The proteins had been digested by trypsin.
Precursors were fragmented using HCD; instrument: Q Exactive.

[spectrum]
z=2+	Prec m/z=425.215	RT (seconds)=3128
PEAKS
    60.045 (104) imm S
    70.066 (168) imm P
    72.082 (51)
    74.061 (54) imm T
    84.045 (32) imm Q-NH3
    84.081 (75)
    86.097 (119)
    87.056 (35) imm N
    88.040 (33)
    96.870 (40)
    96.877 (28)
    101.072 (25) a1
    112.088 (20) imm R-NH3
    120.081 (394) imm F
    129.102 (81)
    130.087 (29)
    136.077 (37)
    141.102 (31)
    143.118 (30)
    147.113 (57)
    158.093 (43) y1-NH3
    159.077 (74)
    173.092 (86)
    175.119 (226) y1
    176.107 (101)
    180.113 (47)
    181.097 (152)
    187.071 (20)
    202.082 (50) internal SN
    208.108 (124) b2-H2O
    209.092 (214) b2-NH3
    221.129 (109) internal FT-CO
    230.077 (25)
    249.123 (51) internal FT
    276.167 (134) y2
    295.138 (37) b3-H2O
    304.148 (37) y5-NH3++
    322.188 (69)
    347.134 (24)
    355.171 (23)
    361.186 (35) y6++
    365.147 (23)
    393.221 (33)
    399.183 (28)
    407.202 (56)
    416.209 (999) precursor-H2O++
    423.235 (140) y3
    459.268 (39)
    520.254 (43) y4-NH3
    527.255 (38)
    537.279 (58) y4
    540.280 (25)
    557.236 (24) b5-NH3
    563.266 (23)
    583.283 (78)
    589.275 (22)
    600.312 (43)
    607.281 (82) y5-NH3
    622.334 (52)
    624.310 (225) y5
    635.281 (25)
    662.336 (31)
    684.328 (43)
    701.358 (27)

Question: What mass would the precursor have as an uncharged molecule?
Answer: The value is 848.415 Da, the product of (m/z − 1.00728) and 2.

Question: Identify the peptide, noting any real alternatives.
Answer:
#1 QPSNFTR (confident)